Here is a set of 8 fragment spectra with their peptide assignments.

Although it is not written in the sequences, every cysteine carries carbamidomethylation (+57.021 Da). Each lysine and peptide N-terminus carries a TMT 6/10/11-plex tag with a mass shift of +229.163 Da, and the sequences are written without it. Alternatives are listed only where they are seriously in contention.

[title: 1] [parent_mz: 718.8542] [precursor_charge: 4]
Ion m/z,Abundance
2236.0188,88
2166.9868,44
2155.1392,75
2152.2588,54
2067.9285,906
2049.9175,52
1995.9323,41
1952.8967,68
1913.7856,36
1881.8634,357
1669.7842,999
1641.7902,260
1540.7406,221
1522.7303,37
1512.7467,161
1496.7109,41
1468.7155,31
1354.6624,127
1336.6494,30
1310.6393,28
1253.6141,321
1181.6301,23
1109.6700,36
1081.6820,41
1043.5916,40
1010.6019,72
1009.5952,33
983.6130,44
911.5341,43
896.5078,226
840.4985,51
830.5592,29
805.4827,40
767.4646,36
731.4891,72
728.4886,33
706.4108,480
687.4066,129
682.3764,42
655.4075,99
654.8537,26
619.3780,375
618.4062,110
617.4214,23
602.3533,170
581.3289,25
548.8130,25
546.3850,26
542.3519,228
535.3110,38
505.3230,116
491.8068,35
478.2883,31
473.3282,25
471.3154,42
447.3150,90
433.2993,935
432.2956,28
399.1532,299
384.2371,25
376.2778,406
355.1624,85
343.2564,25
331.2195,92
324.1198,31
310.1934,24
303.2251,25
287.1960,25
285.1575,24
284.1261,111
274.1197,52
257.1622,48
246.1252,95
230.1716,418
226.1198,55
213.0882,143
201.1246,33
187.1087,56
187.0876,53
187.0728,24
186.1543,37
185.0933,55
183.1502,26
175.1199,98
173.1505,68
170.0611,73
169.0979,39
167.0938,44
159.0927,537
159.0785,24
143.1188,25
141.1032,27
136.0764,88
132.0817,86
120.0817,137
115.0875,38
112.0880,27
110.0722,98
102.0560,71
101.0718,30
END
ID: TFGFGGGREDTWEPDADVSWGK (confident)
PTMs: only the fixed ones | Formula: C124[13C]8H188N30[15N]2O40
Assigned peaks: 102.0560 immonium E, 112.0880 immonium R-NH3, 120.0817 immonium F, 159.0785 int(DA-CO), 159.0927 immonium W, 169.0979 int(VS-H2O), 185.0933 int(PD-CO), 187.0728 int(DA), 187.1087 int(VS), 213.0882 int(PD), 230.1716 tag ion, 246.1252 int(SW-CO), 274.1197 int(SW), 284.1261 int(PDA), 303.2251 a1+, 310.1934 y3++, 331.2195 b1+, 376.2778 y1+, 399.1532 int(PDAD), 433.2993 y2+, 478.2883 b2+, 535.3110 b3+, 602.3533 y3-NH3+, 619.3780 y3+, 682.3764 b4+, 706.4108 y4+, 805.4827 y5+, 1253.6141 b10+, 1336.6494 b11-H2O+, 1354.6624 b11+, 1512.7467 a12+, 1522.7303 b12-H2O+, 1540.7406 b12+, 1641.7902 a13+, 1669.7842 b13+, 1881.8634 b15+, 1952.8967 b16+, 2049.9175 b17-H2O+, 2067.9285 b17+, 2166.9868 b18+, 2236.0188 b19-H2O+

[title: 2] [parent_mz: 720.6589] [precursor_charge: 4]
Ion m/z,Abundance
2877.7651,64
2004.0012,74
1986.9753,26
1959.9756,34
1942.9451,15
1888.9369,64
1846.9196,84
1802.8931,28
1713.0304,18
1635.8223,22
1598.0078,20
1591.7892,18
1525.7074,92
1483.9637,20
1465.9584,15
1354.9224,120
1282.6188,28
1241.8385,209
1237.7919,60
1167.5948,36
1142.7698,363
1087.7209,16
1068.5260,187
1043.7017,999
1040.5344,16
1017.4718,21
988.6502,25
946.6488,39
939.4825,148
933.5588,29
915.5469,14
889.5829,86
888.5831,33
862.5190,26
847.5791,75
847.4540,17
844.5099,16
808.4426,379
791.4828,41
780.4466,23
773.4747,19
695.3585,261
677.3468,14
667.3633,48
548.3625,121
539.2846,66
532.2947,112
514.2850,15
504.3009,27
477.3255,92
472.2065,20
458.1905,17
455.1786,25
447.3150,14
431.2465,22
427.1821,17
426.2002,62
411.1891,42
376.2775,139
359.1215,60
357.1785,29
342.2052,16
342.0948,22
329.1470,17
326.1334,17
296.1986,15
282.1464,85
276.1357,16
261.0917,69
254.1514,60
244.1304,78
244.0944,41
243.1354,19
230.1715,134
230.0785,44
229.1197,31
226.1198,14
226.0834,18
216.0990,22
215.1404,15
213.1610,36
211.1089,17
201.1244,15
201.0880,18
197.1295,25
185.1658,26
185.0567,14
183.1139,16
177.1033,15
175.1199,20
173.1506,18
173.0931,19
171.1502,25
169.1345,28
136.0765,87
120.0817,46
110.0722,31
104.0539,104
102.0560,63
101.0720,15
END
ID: SNTYLMEVDNELVVPVNKK (confident)
PTMs: only the fixed ones | Formula: C120[13C]12H218N27[15N]3O38S
Assigned peaks: 102.0560 immonium E, 104.0539 immonium M, 136.0765 immonium Y, 169.1345 int(VP-CO), 185.1658 int(LV-CO), 197.1295 int(VP), 201.1244 int(EV-CO), 211.1089 int(EV-H2O), 213.1610 int(LV), 215.1404 int(EL-CO), 216.0990 int(NT), 226.0834 int(NE-H2O), 229.1197 int(EV), 230.0785 int(DN), 230.1715 tag ion, 243.1354 int(EL), 244.0944 int(NE), 261.0917 int(ME), 296.1986 int(VVP), 329.1470 int(VDN), 342.2052 int(ELV), 357.1785 int(NEL), 359.1215 int(DNE), 376.2775 y1+, 431.2465 b2+, 458.1905 int(EVDN), 472.2065 int(DNEL), 504.3009 a3+, 514.2850 b3-H2O+, 532.2947 b3+, 667.3633 a4+, 677.3468 b4-H2O+, 695.3585 b4+, 780.4466 a5+, 808.4426 b5+, 847.5791 y3+, 939.4825 b6+, 946.6488 y4+, 1040.5344 a7+, 1043.7017 y5+, 1068.5260 b7+, 1142.7698 y6+, 1167.5948 b8+, 1241.8385 y7+, 1282.6188 b9+, 1354.9224 y8+, 1465.9584 y9-H2O+, 1483.9637 y9+, 1525.7074 b11+, 1598.0078 y10+, 1713.0304 y11+

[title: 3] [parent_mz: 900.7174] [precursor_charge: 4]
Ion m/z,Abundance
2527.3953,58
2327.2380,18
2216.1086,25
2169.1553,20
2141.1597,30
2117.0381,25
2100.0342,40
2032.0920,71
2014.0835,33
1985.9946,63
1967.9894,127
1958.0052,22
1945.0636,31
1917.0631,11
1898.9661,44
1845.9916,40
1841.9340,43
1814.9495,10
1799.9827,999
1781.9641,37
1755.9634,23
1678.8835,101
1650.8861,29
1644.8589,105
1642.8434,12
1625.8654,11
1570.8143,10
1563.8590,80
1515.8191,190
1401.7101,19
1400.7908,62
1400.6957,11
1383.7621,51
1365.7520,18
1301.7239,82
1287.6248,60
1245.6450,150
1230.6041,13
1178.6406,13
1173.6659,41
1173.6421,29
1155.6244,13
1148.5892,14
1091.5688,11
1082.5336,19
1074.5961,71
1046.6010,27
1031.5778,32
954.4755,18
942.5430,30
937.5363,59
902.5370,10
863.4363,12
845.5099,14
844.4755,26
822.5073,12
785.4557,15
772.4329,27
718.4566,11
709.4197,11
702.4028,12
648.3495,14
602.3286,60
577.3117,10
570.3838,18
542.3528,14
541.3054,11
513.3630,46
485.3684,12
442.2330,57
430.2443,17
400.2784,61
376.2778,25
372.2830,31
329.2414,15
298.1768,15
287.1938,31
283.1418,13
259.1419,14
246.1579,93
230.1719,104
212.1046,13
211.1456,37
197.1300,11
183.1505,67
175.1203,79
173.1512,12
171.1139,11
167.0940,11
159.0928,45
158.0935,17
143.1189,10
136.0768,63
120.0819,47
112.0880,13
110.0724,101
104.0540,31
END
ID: VGGVWGFCNKPGQVSHWPGGLCLAFPASR (confident)
PTMs: only the fixed ones | Formula: C159[13C]8H249N43[15N]2O40S2
Assigned peaks: 110.0724 immonium H, 112.0880 immonium R-NH3, 120.0819 immonium F, 158.0935 y1-NH3+, 159.0928 immonium W, 175.1203 y1+, 230.1719 tag ion, 329.2414 b1+, 430.2443 y4+, 542.3528 b4+, 577.3117 y5+, 648.3495 y6+, 785.4557 b6+, 1091.5688 y10+, 1148.5892 y11+, 1245.6450 y12+, 1563.8590 b10+, 1845.9916 b13+, 1917.0631 a14+, 1945.0636 b14+, 2014.0835 b15-H2O+, 2032.0920 b15+, 2141.1597 a16+, 2169.1553 b16+
Probably mixed in: AHTGLLDHVQVDYYGSM[Oxidation]VPISQVAAVGLADAR (4+), giving 246.1579 y2+, 602.3286 y6+, 709.4197 b5+, 772.4329 y8+, 822.5073 b6+, 937.5363 b7+, 942.5430 y10+, 1074.5961 b8+, 1173.6659 b9+, 1301.7239 b10+, 1400.7908 b11+, 1515.8191 b12+, 1678.8835 b13+, 1898.9661 b15+, 1985.9946 b16+

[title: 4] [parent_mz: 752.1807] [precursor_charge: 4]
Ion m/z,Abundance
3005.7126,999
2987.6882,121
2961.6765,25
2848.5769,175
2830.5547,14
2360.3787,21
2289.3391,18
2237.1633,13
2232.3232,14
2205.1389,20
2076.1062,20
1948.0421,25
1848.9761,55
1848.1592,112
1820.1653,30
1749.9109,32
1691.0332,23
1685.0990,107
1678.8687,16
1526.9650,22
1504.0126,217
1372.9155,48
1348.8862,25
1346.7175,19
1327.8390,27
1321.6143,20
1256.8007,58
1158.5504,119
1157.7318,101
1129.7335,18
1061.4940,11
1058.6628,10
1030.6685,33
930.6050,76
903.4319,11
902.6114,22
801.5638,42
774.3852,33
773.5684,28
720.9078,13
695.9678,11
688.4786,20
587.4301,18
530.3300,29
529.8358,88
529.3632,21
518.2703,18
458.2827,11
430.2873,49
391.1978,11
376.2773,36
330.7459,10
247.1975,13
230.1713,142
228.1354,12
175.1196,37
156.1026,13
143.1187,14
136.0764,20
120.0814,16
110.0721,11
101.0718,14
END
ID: KTLEQVVAKYPGTEGAQAASNR (confident)
PTMs: only the fixed ones | Formula: C123[13C]12H224N33[15N]3O40
Assigned peaks: 101.0718 immonium Q, 136.0764 immonium Y, 175.1196 y1+, 230.1713 tag ion, 518.2703 y5+, 529.8358 b5++, 587.4301 b1+, 688.4786 b2+, 773.5684 a3+, 774.3852 y8+, 801.5638 b3+, 902.6114 a4+, 903.4319 y9+, 930.6050 b4+, 1030.6685 a5+, 1058.6628 b5+, 1061.4940 y11+, 1129.7335 a6+, 1157.7318 b6+, 1158.5504 y12+, 1256.8007 b7+, 1321.6143 y13+, 1327.8390 b8+, 1678.8687 y14+, 1685.0990 b9+, 1749.9109 y15+, 1820.1653 a10+, 1848.1592 b10+, 1848.9761 y16+, 1948.0421 y17+, 2076.1062 y18+, 2205.1389 y19+, 2232.3232 b14+, 2289.3391 b15+, 2360.3787 b16+, 3005.7126 p+

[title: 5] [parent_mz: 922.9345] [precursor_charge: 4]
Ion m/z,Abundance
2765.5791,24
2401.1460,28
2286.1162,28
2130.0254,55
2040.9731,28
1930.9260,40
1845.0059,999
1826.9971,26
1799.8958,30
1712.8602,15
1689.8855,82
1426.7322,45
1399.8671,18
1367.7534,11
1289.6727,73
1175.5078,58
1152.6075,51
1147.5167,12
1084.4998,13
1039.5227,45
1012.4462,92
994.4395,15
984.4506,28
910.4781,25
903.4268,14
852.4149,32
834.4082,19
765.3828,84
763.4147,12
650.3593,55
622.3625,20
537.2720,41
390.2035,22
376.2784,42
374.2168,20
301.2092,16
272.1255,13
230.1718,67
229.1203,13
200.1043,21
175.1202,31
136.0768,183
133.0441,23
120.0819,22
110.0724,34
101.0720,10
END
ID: CFIDSCYIDGVAQMSTGQHHLEFLFEQAR (confident)
PTMs: only the fixed ones | Formula: C159[13C]4H243N42[15N]O49S3
Assigned peaks: 101.0720 immonium Q, 110.0724 immonium H, 120.0819 immonium F, 133.0441 immonium C(cam), 136.0768 immonium Y, 175.1202 y1+, 200.1043 int(AQ), 229.1203 int(ID), 230.1718 tag ion, 272.1255 int(DGV), 374.2168 y3+, 390.2035 b1+, 537.2720 b2+, 622.3625 a3+, 650.3593 b3+, 763.4147 y6+, 765.3828 b4+, 834.4082 b5-H2O+, 852.4149 b5+, 910.4781 y7+, 984.4506 a6+, 994.4395 b6-H2O+, 1012.4462 b6+, 1039.5227 y8+, 1147.5167 a7+, 1152.6075 y9+, 1175.5078 b7+, 1289.6727 y10+, 1426.7322 y11+, 1712.8602 y14+, 1799.8958 y15+, 1930.9260 y16+, 2040.9731 y17-H2O+, 2130.0254 y18+, 2286.1162 y20+, 2401.1460 y21+

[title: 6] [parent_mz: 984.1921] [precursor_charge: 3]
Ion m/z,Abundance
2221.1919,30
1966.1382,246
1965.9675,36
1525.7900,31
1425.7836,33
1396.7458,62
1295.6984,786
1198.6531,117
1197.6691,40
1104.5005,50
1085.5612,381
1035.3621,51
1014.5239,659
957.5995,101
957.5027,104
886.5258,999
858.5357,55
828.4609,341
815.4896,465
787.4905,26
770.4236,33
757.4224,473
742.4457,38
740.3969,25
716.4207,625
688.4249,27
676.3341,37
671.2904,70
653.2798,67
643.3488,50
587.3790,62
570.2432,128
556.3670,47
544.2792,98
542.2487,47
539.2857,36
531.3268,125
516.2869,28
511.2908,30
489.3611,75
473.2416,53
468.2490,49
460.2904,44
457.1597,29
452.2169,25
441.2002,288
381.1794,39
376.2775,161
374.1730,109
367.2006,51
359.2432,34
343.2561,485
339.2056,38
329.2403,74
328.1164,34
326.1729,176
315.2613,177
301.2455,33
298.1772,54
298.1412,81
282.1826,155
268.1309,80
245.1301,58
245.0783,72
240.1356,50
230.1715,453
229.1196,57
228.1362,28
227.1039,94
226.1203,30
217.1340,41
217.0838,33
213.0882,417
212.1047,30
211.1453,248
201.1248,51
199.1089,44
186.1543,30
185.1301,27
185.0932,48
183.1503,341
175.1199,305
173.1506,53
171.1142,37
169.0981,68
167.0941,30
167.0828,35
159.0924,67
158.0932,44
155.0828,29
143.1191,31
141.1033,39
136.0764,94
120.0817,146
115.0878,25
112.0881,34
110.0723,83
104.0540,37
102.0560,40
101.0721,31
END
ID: IPFEVAVPDIDETPLAGEAPEATALR (confident)
PTMs: only the fixed ones | Formula: C130[13C]4H213N30[15N]O43
Assigned peaks: 102.0560 immonium E, 112.0881 immonium R-NH3, 120.0817 immonium F, 141.1033 int(AP-CO), 143.1191 int(VA-CO), 158.0932 y1-NH3+, 169.0981 int(AP), 171.1142 int(VA), 175.1199 y1+, 183.1503 int(PL-CO), 185.0932 int(PD-CO), 185.1301 int(LA), 199.1089 int(TP), 201.1248 int(EV-CO), 211.1453 int(PL), 213.0882 int(PD), 217.0838 int(DE-CO), 217.1340 int(PF-CO), 227.1039 int(PE), 229.1196 int(EV), 230.1715 tag ion, 245.0783 int(DE), 245.1301 int(PF), 282.1826 int(PLA), 298.1412 int(EAP), 315.2613 a1+, 326.1729 int(PDI), 339.2056 int(PLAG), 343.2561 b1+, 359.2432 y3+, 374.1730 int(PFE), 441.2002 int(PDID), 460.2904 y4+, 468.2490 int(PLAGE), 473.2416 int(PFEV), 531.3268 y5+, 539.2857 int(PLAGEA), 544.2792 int(PFEVA), 570.2432 int(PDIDE), 587.3790 b3+, 643.3488 y6-NH3+, 671.2904 int(PDIDET), 688.4249 a4+, 716.4207 b4+, 740.3969 y7-NH3+, 757.4224 y7+, 787.4905 a5+, 815.4896 b5+, 828.4609 y8+, 858.5357 a6+, 886.5258 b6+, 957.5027 y9+, 1014.5239 y10+, 1085.5612 y11+, 1197.6691 b9+, 1198.6531 y12+, 1295.6984 y13+, 1396.7458 y14+, 1425.7836 b11+, 1525.7900 y15+, 1965.9675 y19+

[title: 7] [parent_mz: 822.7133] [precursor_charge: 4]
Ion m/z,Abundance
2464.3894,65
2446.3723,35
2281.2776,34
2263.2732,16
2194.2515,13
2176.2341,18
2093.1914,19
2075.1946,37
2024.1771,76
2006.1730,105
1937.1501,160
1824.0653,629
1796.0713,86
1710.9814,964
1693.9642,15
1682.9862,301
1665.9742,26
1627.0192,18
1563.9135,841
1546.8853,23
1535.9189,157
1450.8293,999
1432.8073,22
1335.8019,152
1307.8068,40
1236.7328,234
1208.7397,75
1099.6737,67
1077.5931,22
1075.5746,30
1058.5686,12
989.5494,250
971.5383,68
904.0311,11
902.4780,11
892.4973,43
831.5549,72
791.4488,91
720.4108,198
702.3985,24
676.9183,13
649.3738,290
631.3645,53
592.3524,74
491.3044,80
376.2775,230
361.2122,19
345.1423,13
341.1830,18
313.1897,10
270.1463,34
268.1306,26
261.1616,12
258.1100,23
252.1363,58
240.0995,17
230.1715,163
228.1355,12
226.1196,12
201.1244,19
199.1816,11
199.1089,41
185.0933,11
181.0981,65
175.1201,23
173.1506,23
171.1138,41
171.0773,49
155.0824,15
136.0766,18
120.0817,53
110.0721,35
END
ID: MLKPGNHVDLFLISSTSPTAAGTDK (confident)
PTMs: only the fixed ones | Formula: C138[13C]12H246N33[15N]3O43S
Assigned peaks: 110.0721 immonium H, 120.0817 immonium F, 155.0824 int(PG), 171.1138 int(PT-CO), 181.0981 int(PT-H2O), 185.0933 int(SP), 199.1089 int(PT), 201.1244 int(IS), 230.1715 tag ion, 252.1363 int(PTA-H2O), 261.1616 int(LF), 270.1463 int(PTA), 341.1830 int(PTAA), 345.1423 int(AGTD), 361.2122 b1+, 376.2775 y1+, 491.3044 y2+, 592.3524 y3+, 631.3645 y4-H2O+, 649.3738 y4+, 702.3985 y5-H2O+, 720.4108 y5+, 791.4488 y6+, 831.5549 b3+, 892.4973 y7+, 904.0311 b12-NH3++, 989.5494 y8+, 1058.5686 y9-H2O+, 1099.6737 b6+, 1208.7397 a7+, 1236.7328 b7+, 1307.8068 a8+, 1335.8019 b8+, 1432.8073 b9-H2O+, 1450.8293 b9+, 1535.9189 a10+, 1546.8853 b10-NH3+, 1563.9135 b10+, 1682.9862 a11+, 1693.9642 b11-NH3+, 1710.9814 b11+, 1796.0713 a12+, 1824.0653 b12+, 1937.1501 b13+, 2006.1730 b14-H2O+, 2024.1771 b14+, 2093.1914 b15-H2O+, 2194.2515 b16-H2O+, 2281.2776 b17-H2O+

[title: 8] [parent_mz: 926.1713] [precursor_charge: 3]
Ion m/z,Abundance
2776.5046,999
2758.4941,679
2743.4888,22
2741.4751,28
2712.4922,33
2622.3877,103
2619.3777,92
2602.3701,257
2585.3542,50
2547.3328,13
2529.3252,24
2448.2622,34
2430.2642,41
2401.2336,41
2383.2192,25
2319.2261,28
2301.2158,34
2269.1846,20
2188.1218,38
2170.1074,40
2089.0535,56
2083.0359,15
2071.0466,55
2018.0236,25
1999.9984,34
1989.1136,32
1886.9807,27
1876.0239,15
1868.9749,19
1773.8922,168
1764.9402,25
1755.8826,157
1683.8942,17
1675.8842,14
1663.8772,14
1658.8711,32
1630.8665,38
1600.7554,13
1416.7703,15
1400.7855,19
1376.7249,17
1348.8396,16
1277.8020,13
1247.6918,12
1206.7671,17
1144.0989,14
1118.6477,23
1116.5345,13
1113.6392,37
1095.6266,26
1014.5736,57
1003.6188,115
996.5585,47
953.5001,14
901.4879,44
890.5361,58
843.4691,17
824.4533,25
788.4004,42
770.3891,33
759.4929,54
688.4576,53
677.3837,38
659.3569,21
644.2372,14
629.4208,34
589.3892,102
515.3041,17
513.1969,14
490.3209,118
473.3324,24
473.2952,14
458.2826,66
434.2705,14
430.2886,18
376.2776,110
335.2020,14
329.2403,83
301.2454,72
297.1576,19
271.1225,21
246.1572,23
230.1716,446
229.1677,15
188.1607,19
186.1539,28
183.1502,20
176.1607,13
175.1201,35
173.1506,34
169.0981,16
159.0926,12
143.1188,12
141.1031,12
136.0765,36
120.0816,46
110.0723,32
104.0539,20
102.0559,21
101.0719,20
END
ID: VEGQELLVM[Oxidation]REEDIMAVVNK (confident)
PTMs: oxidation on M9 | Formula: C114[13C]8H208N28[15N]2O38S2
Assigned peaks: 101.0719 immonium Q, 102.0559 immonium E, 104.0539 immonium M, 230.1716 tag ion, 301.2454 a1+, 329.2403 b1+, 376.2776 y1+, 430.2886 a2+, 458.2826 b2+, 473.2952 y2-NH3+, 490.3209 y2+, 515.3041 b3+, 589.3892 y3+, 688.4576 y4+, 759.4929 y5+, 890.5361 y6+, 1003.6188 y7+, 1118.6477 y8+, 1144.0989 b18++, 1247.6918 y9+, 1376.7249 y10+, 1400.7855 b10+, 1630.8665 a12+, 1658.8711 b12+, 1755.8826 b13-H2O+, 1773.8922 b13+, 1868.9749 b14-H2O+, 1886.9807 b14+, 1999.9984 b15-H2O+, 2018.0236 b15+, 2071.0466 b16-H2O+, 2089.0535 b16+, 2170.1074 b17-H2O+, 2188.1218 b17+, 2269.1846 b18-H2O+, 2301.2158 y18-H2O+, 2319.2261 y18+, 2383.2192 b19-H2O+, 2401.2336 b19+, 2430.2642 y19-H2O+, 2448.2622 y19+, 2776.5046 p+

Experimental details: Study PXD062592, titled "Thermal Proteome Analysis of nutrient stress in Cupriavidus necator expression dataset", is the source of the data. The sample comes from Cupriavidus necator H16. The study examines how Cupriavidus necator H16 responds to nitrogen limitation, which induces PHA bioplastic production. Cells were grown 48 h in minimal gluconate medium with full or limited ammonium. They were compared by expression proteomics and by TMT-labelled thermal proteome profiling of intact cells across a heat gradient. Digestion enzyme: trypsin. Which instrument? Q Exactive. Processing: isotope clusters collapsed and converted to charge 1; other peaks left as measured.